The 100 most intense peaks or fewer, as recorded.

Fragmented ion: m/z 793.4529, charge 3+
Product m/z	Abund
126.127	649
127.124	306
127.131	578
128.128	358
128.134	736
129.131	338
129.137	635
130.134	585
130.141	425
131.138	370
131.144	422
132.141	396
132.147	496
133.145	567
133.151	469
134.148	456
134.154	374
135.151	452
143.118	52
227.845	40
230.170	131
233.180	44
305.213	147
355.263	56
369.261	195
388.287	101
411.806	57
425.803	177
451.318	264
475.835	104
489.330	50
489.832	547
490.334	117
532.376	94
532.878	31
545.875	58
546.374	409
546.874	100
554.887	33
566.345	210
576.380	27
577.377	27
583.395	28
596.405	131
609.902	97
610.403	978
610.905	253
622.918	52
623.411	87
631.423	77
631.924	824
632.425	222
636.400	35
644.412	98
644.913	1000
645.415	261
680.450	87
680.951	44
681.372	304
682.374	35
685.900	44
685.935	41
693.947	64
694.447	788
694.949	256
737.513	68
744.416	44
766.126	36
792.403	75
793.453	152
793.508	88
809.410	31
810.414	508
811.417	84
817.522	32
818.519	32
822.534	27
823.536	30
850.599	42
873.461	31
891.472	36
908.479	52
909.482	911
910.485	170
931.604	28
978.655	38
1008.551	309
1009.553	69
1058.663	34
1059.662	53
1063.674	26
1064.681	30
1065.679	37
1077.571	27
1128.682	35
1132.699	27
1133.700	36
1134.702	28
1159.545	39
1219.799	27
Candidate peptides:
  [+304.2071]-K[+304.2071]LQIQC[+47.9847]VVEDDK[+304.2071] [90%]
Mods: a TMTpro tag on the N-terminus, a TMTpro tag on K1, trioxidation on C6 and a TMTpro tag on K12
Precursor error: +1.0 ppm
Intensity explained: 72%
Bond coverage: 11 of 11
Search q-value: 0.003
Precursor neutral mass: 2377.337 Da
Order not shown by the fragments: none
Identified fragments: 451.318 y_1, 566.345 y_2, 681.372 y_3, 810.414 y_4, 909.482 y_5, 1008.551 y_6, 1159.545 y_7, 737.513 b_1, 369.261 b_1^2+, 850.599 b_2, 425.803 b_2^2+, 978.655 b_3, 489.832 b_3^2+, 546.374 b_4^2+, 1219.799 b_5, 610.403 b_5^2+, 685.900 b_6^2+, 792.403 y_4-H2O, 891.472 y_5-H2O, 793.453 precursor^3+, 305.213 cleaved tag, 126.127 tag reporter, 127.124 tag reporter, 127.131 tag reporter, 128.128 tag reporter, 128.134 tag reporter, 129.131 tag reporter, 129.137 tag reporter, 130.134 tag reporter, 130.141 tag reporter, 131.138 tag reporter, 131.144 tag reporter, 132.141 tag reporter, 132.147 tag reporter, 133.145 tag reporter, 133.151 tag reporter, 134.148 tag reporter, 134.154 tag reporter, 135.151 tag reporter, 490.334 b_3^2+ isotope, 546.874 b_4^2+ isotope, 610.905 b_5^2+ isotope, 682.374 y_3 isotope, 811.417 y_4 isotope, 910.485 y_5 isotope, 1009.553 y_6 isotope

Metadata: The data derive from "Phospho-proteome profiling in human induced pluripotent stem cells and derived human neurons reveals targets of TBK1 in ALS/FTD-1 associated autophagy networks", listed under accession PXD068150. Sample source (organism): Homo sapiens. Sample conditions: method: TMTpro 18-plex, Orbitrap HCD MS2. The digest was prepared with trypsin. Fragmentation technique: HCD.